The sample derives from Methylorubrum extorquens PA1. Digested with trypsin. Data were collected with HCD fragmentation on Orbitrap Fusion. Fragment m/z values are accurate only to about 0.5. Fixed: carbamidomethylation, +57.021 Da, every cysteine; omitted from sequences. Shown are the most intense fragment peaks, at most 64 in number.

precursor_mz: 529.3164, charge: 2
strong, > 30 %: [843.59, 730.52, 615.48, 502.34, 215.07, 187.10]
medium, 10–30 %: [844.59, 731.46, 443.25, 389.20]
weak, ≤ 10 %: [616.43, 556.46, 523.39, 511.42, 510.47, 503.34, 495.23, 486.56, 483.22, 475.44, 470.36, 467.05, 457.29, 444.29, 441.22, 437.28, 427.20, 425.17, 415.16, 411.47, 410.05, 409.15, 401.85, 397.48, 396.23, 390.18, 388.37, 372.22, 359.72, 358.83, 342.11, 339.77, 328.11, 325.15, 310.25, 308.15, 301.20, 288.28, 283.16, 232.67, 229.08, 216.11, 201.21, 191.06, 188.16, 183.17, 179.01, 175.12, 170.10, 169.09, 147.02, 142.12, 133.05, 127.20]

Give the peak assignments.
175.12: y1; 187.10: a2; 215.07: b2; 288.28: y2; 328.11: b3; 372.22: y3-NH3; 389.20: y3; 390.18: y3 M+1; 425.17: b4-H2O; 443.25: b4; 444.29: b4 M+1; 502.34: y4; 503.34: y4 M+1; 556.46: b5; 615.48: y5; 616.43: y5 M+1; 730.52: y6; 731.46: y6 M+1; 843.59: y7; 844.59: y7 M+1

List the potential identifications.
#1 DVLDLITLR, confident, 99%

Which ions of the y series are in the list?
y1, y2, y3, y4, y5, y6 and y7.